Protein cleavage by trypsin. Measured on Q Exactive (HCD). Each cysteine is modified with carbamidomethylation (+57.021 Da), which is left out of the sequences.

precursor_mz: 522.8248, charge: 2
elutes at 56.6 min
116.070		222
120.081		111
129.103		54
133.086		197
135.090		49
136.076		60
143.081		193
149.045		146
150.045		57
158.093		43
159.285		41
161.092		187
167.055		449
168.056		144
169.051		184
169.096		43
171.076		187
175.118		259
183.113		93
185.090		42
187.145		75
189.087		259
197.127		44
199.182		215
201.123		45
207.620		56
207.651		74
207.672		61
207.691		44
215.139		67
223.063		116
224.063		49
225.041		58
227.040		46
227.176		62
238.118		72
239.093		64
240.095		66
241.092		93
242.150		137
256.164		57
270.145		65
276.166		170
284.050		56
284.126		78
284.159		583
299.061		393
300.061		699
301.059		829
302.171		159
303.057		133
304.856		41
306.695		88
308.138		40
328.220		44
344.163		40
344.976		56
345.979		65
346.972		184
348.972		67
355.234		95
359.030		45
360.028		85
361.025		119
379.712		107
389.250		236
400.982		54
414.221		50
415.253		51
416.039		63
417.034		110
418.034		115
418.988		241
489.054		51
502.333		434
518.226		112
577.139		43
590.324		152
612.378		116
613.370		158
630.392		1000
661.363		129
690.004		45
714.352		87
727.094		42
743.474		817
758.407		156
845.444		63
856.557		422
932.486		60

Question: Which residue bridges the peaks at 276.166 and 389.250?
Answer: The step is 113.084; leucine or isoleucine (L/I) has residue mass 113.084 and matches it.

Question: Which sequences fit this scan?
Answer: STLLQLLTR [0.99]

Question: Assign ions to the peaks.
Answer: 630.39 is y5, 743.47 is y6, 284.16 is b3-H2O, 502.33 is y4, 856.56 is y7, 175.12 is y1, 189.09 is b2, 389.25 is y3, 171.08 is b2-H2O, 161.09 is a2, 276.17 is y2, 302.17 is b3, 613.37 is y5-NH3, 612.38 is y5-H2O, 355.23 is int. LLQ, 306.70 is y5-H2O^2+, 415.25 is b4, 328.22 is int. TLL, 158.09 is y1-NH3

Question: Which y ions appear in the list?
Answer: y1, y2, y3, y4, y5, y6 and y7.